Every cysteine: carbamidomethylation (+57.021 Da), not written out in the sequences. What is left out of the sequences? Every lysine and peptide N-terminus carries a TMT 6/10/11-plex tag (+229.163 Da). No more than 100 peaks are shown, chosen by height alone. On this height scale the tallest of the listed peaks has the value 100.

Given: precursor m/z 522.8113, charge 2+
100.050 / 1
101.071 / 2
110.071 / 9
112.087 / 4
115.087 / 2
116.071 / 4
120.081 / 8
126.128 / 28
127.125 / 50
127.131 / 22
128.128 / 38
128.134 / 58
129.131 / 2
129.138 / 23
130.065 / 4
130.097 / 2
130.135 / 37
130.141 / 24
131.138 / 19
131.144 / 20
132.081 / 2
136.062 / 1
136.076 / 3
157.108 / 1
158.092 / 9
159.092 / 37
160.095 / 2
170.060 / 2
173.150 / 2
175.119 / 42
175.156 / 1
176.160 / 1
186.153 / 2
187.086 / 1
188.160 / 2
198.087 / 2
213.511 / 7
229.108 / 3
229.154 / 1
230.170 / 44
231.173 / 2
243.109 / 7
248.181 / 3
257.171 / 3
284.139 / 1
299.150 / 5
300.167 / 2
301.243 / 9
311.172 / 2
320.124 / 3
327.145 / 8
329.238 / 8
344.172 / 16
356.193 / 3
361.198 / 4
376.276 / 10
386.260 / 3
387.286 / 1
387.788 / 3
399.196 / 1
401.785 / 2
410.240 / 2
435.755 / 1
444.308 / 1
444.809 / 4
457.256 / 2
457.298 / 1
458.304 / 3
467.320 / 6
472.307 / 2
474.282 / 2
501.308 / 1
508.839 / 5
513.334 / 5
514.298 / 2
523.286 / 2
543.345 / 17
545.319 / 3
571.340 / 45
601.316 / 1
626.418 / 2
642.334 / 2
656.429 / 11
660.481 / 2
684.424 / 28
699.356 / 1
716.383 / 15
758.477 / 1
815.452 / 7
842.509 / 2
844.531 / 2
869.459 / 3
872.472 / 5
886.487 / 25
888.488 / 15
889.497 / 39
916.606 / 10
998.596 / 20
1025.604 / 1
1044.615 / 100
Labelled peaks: 175.119 is y1, 361.198 is y2, 474.282 is y3, 545.319 is y4, 716.383 is y6, 329.238 is b1, 386.260 is b2, 571.340 is b4, 684.424 is b5, 157.108 is y1-H2O, 158.092 is y1-NH3, 344.172 is y2-NH3, 457.256 is y3-NH3, 642.334 is y5-NH3, 699.356 is y6-NH3, 301.243 is a1, 472.307 is a3, 543.345 is a4, 656.429 is a5, 514.298 is parent-NH3 2+, 1044.615 is parent, 243.109 is internal-GNA, 356.193 is internal-GNAL, 112.087 is immonium R-NH3, 159.092 is immonium W, 230.170 is cleaved tag, 126.128 is reporter, 127.125 is reporter, 127.131 is reporter, 128.128 is reporter, 128.134 is reporter, 129.131 is reporter, 129.138 is reporter, 130.135 is reporter, 130.141 is reporter, 131.138 is reporter, 131.144 is reporter, 160.095 is immonium W isotope, 231.173 is cleaved tag isotope
Sequences that fit:
1. VGNALWR (prob. 99%)
Modified residues: only the fixed ones
Molecular formula: C45[13C]4H78N13[15N]O11
Calculated mass: 1043.6079 Da
Cleavages seen: 6 of 6
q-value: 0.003
Source protein: Nuclear pore complex protein Nup205 (NUP205, Q92621)

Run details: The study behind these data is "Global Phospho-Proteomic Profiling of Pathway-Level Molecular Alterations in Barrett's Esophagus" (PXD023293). Species of origin: Homo sapiens. Recorded for this sample: material: esophageal biopsy; multiplexed: Barrett's esophagus, paired adjacent normal and non-Barrett's control biopsies. Digestion was done with trypsin. The mass spectrometer was Q Exactive HF-X. Multiply charged fragments may be listed at their singly charged m/z, since the data were charge-deconvoluted.